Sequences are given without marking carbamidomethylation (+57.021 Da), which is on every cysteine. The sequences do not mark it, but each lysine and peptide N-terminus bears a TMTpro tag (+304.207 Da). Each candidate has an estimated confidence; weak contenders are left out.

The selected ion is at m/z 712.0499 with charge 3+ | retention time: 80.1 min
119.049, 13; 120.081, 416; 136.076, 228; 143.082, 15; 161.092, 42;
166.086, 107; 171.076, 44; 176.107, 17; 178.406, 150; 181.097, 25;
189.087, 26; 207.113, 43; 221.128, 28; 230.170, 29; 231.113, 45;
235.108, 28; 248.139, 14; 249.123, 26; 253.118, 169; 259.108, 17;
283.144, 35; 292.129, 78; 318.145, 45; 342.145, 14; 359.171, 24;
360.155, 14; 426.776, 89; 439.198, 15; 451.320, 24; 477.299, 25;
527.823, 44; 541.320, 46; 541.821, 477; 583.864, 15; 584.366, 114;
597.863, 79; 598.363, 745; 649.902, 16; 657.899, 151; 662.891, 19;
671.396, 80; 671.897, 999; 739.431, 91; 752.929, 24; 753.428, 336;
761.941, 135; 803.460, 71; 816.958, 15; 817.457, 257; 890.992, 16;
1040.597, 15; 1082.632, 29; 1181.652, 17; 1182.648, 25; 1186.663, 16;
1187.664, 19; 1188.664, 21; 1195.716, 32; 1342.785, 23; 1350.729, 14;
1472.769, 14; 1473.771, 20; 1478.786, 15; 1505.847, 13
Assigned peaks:
120.081: immonium F
136.076: immonium Y
161.092: internal TS-CO
166.086: y1
171.076: internal TS-H2O
189.087: internal TS
221.128: internal FT-CO
231.113: internal FT-H2O
235.108: y2-H2O
249.123: internal FT
253.118: y2
292.129: internal YQ
426.776: b2 2+
439.198: internal FYQ
477.299: b3 2+
541.821: b4 2+
598.363: b5 2+
662.891: b6-H2O 2+
671.897: b6 2+
753.428: b7 2+
817.457: b8 2+
890.992: b9 2+
1082.632: b4
1195.716: b5
1342.785: b6
1505.847: b7
Proposed peptide: KDTEIFYQFTSF (confident)
PTMs: only the fixed ones; Formula: C89[13C]14H150N16[15N]4O28; Mass error: -0.0 ppm; Explained intensity: 74%; Cleavages seen: 10 of 11; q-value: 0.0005; Source protein: Prolyl endopeptidase (PREP, P48147); Protein positions: 390-401; Protein's organism: Homo sapiens; Order not shown by the fragments: K1-D2

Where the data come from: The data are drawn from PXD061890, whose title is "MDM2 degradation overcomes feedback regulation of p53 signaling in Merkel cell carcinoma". Organism(s): Homo sapiens. The protease used was trypsin. Spectra were acquired by HCD fragmentation; the instrument was Orbitrap Fusion Lumos.